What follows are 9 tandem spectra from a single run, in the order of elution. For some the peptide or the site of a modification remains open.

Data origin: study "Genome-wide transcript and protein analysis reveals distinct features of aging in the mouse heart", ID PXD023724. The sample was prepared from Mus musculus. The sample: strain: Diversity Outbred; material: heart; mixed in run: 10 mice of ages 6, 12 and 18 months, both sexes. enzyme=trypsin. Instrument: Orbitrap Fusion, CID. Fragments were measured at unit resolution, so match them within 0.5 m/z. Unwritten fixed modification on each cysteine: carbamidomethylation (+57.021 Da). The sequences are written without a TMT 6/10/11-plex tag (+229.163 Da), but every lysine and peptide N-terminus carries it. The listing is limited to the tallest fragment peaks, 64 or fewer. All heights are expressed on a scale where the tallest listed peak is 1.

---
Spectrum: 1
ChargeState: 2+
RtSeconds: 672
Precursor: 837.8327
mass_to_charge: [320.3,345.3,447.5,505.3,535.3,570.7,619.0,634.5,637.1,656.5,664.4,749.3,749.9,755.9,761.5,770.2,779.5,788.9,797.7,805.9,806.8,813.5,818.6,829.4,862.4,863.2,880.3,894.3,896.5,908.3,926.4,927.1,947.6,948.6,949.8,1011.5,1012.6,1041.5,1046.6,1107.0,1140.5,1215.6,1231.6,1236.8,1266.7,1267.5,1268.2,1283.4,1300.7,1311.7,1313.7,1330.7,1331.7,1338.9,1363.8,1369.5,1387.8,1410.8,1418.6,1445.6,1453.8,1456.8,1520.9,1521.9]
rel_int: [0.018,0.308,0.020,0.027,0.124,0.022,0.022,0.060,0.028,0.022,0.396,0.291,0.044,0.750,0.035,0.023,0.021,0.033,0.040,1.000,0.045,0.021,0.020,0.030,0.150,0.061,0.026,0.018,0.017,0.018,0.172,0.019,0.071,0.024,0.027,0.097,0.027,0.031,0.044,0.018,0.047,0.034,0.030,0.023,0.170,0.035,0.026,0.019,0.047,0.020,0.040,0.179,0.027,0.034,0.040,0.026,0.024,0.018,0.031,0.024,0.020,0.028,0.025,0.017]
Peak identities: 535.3 = y4+ | 664.4 = y5+ +E | 779.5 = y6+ +D | 926.4 = y7+ +M[Oxidation] | 1041.5 = y8+ +D | 1330.7 = y10+ +CE | 345.3 = b1+ +N[Deamidated] | 505.3 = b2+ +C | 634.5 = b3+ +E | 749.3 = b4+ +D | 896.5 = b5+ +M[Oxidation] | 1011.5 = b6+ +D | 1140.5 = b7+ +E | 1300.7 = b8+ +C | 761.5 = y6-H2O+ | 1369.5 = b9-H2O+ | 1012.6 = b6+ 13C | 1331.7 = y10+ 13C
Leading candidate: N[Deamidated]CEDM[Oxidation]DECSIR
Confidence: high
Calculated mass: 1673.6534 Da | Bond coverage: 8 of 10 | Protein match: Fibrillin-1 (Fbn1, Q61554) | Observed mass: 1673.651 Da | Residues the ladder does not order: S9-R11

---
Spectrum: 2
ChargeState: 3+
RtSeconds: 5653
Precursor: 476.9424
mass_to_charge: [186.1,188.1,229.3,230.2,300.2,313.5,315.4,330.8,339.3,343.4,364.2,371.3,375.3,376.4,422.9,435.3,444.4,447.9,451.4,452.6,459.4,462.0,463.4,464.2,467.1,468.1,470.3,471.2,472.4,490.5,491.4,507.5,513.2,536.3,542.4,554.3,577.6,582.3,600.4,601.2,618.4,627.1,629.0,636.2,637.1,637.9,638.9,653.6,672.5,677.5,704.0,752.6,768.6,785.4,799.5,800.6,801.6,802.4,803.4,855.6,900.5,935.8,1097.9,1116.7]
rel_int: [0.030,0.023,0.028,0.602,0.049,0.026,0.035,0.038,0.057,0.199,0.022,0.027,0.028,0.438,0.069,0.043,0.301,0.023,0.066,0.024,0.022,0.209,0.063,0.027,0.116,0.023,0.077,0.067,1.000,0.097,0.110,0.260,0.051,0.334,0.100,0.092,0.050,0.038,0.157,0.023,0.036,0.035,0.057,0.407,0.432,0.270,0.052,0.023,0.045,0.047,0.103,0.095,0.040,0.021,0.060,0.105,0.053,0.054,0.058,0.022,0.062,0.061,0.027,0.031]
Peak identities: 376.4 = y1+ +K | 507.5 = y2+ +M | 422.9 = y5++ +SVE[Cation:Na] | 343.4 = b1+ +I | 472.4 = b2+ +E | 672.5 = b4+ +LS | 462.0 = b6++ +VE[Cation:Na] | 490.5 = y2-NH3+ | 315.4 = a1+ | 444.4 = a2+
Leading candidate: IELSVEMK, carrying a sodium ion in place of a proton (+21.982 Da) at an undetermined site
Confidence: medium
Observed mass: 1427.805 Da

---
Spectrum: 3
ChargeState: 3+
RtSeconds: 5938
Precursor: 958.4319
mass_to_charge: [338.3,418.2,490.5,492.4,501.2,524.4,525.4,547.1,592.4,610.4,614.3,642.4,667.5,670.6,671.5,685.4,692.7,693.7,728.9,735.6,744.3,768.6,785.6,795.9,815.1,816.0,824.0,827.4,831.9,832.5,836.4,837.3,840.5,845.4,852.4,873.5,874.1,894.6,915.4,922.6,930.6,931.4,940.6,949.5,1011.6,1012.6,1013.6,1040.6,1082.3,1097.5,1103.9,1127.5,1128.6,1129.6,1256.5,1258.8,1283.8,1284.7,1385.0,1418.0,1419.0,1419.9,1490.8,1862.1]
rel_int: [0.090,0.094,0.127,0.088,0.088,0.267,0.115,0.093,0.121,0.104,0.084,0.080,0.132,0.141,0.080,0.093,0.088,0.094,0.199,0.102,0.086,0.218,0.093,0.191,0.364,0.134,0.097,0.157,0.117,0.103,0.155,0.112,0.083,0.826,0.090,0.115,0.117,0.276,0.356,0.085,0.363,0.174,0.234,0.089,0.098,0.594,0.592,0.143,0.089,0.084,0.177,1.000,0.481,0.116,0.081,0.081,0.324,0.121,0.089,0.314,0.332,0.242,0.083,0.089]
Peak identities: 338.3 = y2+ +YR | 610.4 = y5+ +NSA | 667.5 = y6+ +G | 768.6 = y7+ +T | 915.4 = y8+ +F | 1012.6 = y9+ +P | 1127.5 = y10+ +D | 1283.8 = y12+ +GV | 642.4 = y12++ | 692.7 = y13++ +T | 524.4 = b2+ +YM | 836.4 = b6+ | 1040.6 = b8+ +GM[Oxidation] | 1256.5 = b10+ +DT | 824.0 = b14++ | 873.5 = b15++ +V | 930.6 = b16++ +D | 1103.9 = b19++ +PFT | 592.4 = y5-H2O+ | 815.1 = b14-H2O++ | 525.4 = b2+ 13C | 1128.6 = y10+ 13C | 1284.7 = y12+ 13C
Leading candidate: YMPGSAGM[Oxidation]DTTMTGVDPFTGNSAYR selected as M+1
Confidence: low
Not ruled out: YMP[Oxidation]GSAGMDTTMTGVDPFTGNSAYR selected as M+1, very low; YM[Oxidation]PGSAGMDTTMTGVDPFTGNSAYR selected as M+1, very low
The fragments leave the site open.
Protein match: Phospholipase A-2-activating protein (Plaa, P27612) | Observed mass: 2872.274 Da (M+1 peak)

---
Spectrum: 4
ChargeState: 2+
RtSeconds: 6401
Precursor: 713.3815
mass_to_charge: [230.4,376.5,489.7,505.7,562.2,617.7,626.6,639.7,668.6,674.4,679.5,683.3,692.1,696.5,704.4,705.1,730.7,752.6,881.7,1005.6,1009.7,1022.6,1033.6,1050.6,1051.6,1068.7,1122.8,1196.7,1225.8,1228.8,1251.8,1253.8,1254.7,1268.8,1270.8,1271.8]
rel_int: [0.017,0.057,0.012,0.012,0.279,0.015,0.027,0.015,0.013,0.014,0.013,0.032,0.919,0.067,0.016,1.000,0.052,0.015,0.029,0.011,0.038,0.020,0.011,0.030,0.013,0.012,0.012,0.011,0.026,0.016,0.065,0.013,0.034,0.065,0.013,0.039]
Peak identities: none
Leading candidate: none found
Observed mass: 1424.748 Da

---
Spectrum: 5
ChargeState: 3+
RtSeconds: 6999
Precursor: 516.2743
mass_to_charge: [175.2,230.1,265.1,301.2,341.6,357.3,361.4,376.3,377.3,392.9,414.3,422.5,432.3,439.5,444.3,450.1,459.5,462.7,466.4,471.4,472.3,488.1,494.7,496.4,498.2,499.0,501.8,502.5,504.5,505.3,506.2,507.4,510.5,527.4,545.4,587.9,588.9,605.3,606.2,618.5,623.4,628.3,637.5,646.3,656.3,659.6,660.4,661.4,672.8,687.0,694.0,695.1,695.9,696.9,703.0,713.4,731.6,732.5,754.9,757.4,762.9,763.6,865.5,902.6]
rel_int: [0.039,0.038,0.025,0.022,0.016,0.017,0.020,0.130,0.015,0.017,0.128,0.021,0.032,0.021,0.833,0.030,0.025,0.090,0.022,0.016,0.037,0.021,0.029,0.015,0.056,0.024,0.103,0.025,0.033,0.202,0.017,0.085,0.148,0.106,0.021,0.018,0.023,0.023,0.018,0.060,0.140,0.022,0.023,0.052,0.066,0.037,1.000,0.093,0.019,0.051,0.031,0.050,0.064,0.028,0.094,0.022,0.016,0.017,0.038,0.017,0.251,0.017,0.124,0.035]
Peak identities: 175.2 = y1+ +R | 623.4 = y5+ | 444.3 = y7++ +IE[Cation:Na] | 501.8 = y8++ +D | 432.3 = b2+ +MA | 545.4 = b3+ +L | 660.4 = b4+ +D | 462.7 = b6++ +IE[Cation:Na] | 687.0 = b10++ | 414.3 = b2-H2O+ | 527.4 = b3-H2O+ | 661.4 = b4+ 13C
Leading candidate: MALDIEIATYR, carrying a sodium ion in place of a proton (+21.982 Da) at an undetermined site
Confidence: fairly high
Observed mass: 1545.801 Da

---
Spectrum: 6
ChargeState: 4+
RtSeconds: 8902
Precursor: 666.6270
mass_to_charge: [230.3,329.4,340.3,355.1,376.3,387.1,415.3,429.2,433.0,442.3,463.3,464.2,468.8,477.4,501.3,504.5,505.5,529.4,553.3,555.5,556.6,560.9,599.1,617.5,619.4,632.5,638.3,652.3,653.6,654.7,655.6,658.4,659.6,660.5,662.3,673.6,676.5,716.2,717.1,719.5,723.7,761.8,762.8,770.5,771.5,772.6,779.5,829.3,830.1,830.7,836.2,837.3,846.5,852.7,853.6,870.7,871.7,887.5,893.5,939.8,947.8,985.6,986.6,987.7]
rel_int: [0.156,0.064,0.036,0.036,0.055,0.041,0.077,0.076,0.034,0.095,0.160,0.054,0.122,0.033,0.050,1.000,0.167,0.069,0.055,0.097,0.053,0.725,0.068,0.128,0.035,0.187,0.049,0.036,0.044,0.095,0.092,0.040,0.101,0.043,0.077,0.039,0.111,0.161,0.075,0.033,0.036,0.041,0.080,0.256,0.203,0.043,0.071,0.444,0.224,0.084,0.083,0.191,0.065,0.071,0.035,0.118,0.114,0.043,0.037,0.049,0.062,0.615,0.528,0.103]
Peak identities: 376.3 = y1+ +K | 463.3 = y2+ +S | 673.6 = y4+ +PL | 770.5 = y5+ +P | 659.6 = y9++ | 716.2 = y10++ +L | 829.3 = y12++ +PE | 329.4 = b1+ +V | 442.3 = b2+ +L | 555.5 = b3+ +I | 654.7 = b4+ +V | 870.7 = b6+ +SE | 504.5 = b7++ +D[Cation:Na] | 617.5 = b9++ +PE | 464.2 = y2+ 13C
Leading candidate: VLIVSEDPELPYMRPPLSK with a sodium ion in place of a proton (+21.982 Da) (unlocalised)
Confidence: fairly high
Protein match: Apoptosis-inducing factor 1, mitochondrial (Aifm1, Q9Z0X1) | Observed mass: 2662.479 Da

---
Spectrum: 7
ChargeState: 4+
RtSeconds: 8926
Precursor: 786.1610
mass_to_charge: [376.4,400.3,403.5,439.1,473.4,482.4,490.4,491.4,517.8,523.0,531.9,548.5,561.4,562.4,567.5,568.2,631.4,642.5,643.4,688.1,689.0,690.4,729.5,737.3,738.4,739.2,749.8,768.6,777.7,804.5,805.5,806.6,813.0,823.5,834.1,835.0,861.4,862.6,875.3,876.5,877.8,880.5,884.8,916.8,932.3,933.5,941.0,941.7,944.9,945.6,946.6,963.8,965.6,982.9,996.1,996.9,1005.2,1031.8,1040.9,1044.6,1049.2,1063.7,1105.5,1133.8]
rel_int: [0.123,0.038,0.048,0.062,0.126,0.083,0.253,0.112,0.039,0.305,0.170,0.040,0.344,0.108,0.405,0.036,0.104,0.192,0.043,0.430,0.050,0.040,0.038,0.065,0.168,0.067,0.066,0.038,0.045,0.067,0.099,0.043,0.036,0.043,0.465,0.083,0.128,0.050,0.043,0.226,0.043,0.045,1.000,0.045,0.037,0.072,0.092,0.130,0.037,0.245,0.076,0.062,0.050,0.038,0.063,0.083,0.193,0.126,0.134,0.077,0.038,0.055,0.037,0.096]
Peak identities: 376.4 = y1+ +K | 490.4 = y2+ +N | 561.4 = y3+ +A | 690.4 = y4+ +E | 804.5 = y5+ +N | 933.5 = y6+ +E | 834.1 = y13++ | 884.8 = y14++ +T | 941.0 = y15++ +L | 1005.2 = y16++ +Q | 1040.9 = y17++ +A | 400.3 = b2+ +AV | 642.5 = b4+ +EI | 805.5 = b5+ +Y | 876.5 = b6+ +A | 567.5 = b9++ +SVA | 688.1 = b11++ +QL | 738.4 = b12++ +T | 473.4 = y2-NH3+ | 1031.8 = y17-H2O++ | 945.6 = b7-H2O+ | 1133.8 = b9+ or y19++ | 491.4 = y2+ 13C | 562.4 = y3+ 13C | 643.4 = b4+ 13C | 806.6 = b5+ 13C | 946.6 = b7-H2O+ 13C
Leading candidate: AVEIYASVAQLTPVDSEALENEANK plus a sodium ion in place of a proton (+21.982 Da), site not determined
Confidence: fairly high
Protein match: Laminin subunit gamma-1 (Lamc1, P02468) | Observed mass: 3140.615 Da

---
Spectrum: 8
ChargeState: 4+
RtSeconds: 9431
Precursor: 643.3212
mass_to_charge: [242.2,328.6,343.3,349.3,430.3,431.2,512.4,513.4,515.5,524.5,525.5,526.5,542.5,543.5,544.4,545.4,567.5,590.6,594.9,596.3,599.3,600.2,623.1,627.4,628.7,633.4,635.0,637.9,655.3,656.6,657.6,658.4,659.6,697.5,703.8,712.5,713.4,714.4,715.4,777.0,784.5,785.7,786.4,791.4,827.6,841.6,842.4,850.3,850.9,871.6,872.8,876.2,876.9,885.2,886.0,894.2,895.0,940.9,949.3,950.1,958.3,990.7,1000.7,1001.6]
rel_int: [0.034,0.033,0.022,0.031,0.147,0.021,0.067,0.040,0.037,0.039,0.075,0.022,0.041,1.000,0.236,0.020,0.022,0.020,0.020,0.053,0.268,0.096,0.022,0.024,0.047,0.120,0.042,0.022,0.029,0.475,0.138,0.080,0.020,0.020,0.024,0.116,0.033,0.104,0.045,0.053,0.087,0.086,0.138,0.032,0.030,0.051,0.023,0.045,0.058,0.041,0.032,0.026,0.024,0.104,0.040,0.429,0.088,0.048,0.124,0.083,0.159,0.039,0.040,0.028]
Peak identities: none
Leading candidate: unassigned
Observed mass: 2569.256 Da

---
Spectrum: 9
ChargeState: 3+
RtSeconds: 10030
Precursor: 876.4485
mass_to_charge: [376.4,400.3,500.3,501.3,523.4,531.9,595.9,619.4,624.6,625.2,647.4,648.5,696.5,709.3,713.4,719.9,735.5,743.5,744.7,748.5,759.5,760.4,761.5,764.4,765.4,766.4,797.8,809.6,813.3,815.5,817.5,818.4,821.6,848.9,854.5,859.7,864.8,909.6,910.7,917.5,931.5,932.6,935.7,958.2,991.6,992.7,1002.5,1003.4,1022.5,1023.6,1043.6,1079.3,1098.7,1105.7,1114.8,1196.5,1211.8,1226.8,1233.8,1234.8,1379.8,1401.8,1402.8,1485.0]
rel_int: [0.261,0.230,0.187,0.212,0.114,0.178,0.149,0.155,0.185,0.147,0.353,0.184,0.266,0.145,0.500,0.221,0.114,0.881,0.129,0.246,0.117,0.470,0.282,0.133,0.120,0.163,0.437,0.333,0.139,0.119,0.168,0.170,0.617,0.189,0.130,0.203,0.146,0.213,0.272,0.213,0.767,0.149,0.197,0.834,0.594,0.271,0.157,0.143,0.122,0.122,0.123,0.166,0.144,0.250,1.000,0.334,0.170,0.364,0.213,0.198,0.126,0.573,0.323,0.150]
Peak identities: 400.3 = y3+ +YAF | 735.5 = y6+ +E[Cation:Na]LA | 931.5 = y8+ +PV | 1002.5 = y9+ +A | 1233.8 = y11+ +CA | 1401.8 = y13+ +PA | 696.5 = b4+ | 809.6 = b5+ +I | 910.7 = b6+ +T | 1098.7 = b8+ +ST | 1226.8 = b9+ +Q | 848.9 = b14++ | 1022.5 = b17++ +PVE[Cation:Na] | 1079.3 = b18++ +L | 1114.8 = b19++ +A | 1196.5 = b20++ +Y | 1105.7 = b19-H2O++ | 932.6 = y8+ 13C | 1234.8 = y11+ 13C | 1402.8 = y13+ 13C
Leading candidate: QPLQITSTQPACAAPVELAYAF and a sodium ion in place of a proton (+21.982 Da), position not fixed by the fragments
Confidence: low
Observed mass: 2626.324 Da